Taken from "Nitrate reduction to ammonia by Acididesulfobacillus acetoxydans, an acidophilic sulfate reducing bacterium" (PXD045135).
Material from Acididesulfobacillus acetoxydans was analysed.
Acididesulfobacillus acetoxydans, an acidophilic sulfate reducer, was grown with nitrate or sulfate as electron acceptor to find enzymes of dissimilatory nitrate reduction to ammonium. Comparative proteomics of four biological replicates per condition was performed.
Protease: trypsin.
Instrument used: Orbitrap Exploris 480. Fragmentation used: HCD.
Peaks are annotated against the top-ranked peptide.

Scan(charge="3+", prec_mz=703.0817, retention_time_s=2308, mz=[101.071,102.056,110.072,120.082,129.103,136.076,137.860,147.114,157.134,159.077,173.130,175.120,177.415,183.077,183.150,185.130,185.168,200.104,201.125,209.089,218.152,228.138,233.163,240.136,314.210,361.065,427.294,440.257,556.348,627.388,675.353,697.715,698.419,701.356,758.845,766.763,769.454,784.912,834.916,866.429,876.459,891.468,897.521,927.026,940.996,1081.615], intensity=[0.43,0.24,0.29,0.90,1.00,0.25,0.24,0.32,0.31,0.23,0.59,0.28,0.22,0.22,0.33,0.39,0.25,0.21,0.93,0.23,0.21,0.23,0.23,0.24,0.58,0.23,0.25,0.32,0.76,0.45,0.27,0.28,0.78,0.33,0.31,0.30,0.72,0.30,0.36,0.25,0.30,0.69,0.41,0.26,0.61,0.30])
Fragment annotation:
* 129.10 = y1-H2O
* 201.13 = b2
* 698.42 = y8
* 556.35 = y6
* 769.45 = y9
* 173.13 = a2
* 314.21 = b3
* 627.39 = y7
* 101.07 = Q immonium
* 897.52 = y10
* 147.11 = y1
* 427.29 = b4
* 240.14 = internal-AAP
* 218.15 = y2
Putative peptide: SLLLLSDNVAALQAAAPAVAAK
Reliability: secure, 99%
Modifications: none | Formula: C94H163N25O29 | Precursor error: +8.7 ppm | Explained intensity: 43% | Cleavages seen: 10 of 21 | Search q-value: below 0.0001 | Neutral mass: 2106.223 Da | Residues the ladder does not order: S1-L2, L5-L12, P17-A20